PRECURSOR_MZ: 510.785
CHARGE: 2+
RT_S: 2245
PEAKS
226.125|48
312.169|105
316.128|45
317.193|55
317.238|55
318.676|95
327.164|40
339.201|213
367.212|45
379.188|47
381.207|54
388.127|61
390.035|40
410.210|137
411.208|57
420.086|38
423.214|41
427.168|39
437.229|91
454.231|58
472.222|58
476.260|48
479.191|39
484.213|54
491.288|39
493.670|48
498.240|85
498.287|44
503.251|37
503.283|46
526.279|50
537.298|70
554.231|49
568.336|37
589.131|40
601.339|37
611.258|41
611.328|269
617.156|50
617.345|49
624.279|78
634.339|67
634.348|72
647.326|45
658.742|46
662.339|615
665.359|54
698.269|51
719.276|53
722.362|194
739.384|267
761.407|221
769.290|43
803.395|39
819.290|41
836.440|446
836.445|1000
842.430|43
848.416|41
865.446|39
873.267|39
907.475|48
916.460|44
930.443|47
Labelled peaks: 312.169 (y3+ +HVG), 498.240 (y4+ +W), 611.328 (y5+ +L), 739.384 (y6+ +Q), 836.440 (y7+ +P), 907.475 (y8+ +A), 722.362 (y6-NH3+), 410.210 (y7-NH3++), 339.201 (int(PQL)), 423.214 (int(WHV)), 437.229 (int(LWH)), 662.339 (int(PQLWH)), 761.407 (int(PQLWHV))
Peptide matches:
1. IAPQLWHVG | 0.99
Elemental formula: C49H73N13O11
Matched intensity: 44%
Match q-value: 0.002
Peptide ends: one end was not made by the enzyme
Residues whose order the peaks leave open: H7-G9

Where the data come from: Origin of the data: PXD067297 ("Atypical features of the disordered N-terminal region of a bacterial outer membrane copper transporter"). The biological material was derived from Caulobacter vibrioides NA1000. Conditions of this sample: strain: NA1000; medium: PYE. Cleaved with trypsin. Acquisition instrument: timsTOF Pro.